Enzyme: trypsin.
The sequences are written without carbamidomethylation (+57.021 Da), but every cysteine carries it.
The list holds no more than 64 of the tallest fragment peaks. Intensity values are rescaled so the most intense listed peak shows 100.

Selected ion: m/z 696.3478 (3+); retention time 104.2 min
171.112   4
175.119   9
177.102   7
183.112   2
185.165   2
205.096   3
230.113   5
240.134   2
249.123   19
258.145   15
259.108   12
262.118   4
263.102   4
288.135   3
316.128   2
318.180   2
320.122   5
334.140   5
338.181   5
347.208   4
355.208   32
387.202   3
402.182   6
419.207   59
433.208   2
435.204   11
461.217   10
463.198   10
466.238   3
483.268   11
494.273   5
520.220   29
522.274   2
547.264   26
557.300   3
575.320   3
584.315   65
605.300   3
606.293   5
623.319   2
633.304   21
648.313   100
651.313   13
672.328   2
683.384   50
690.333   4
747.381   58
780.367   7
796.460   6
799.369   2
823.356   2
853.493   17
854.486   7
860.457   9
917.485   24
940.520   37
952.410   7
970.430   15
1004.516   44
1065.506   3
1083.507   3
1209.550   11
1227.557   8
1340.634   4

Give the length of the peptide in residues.
19 residues long.

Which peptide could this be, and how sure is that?
EFGFGLFDGISGLVTQPM(ox)R
Probability: 0.99
Alternative assignments: nothing close

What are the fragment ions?
171.112 is GL internal, 175.119 is y1, 177.102 is FG-CO internal, 205.096 is FG internal, 230.113 is TQ internal, 240.134 is GIS-H2O internal, 249.123 is a2, 258.145 is GIS internal, 259.108 is b2-H2O, 262.118 is GFG internal, 263.102 is FD internal, 316.128 is b3-H2O, 318.180 is FGL internal, 320.122 is FDG internal, 334.140 is b3, 355.208 is y3-CH4SO, 402.182 is y3-NH3, 419.207 is y3, 433.208 is GLFD internal, 463.198 is b4-H2O, 483.268 is y4-CH4SO, 520.220 is b5-H2O, 547.264 is y4, 584.315 is y5-CH4SO, 623.319 is a6, 633.304 is b6-H2O, 648.313 is y5, 651.313 is b6, 683.384 is y6-CH4SO, 690.333 is parent-H2O 3+, 747.381 is y6, 780.367 is b7-H2O, 853.493 is y8-CH4SO, 860.457 is y7, 917.485 is y8, 940.520 is y9-CH4SO, 952.410 is b9-H2O, 970.430 is b9, 1004.516 is y9, 1065.506 is b10-H2O, 1083.507 is b10, 1209.550 is b12-H2O, 1227.557 is b12, 1340.634 is b13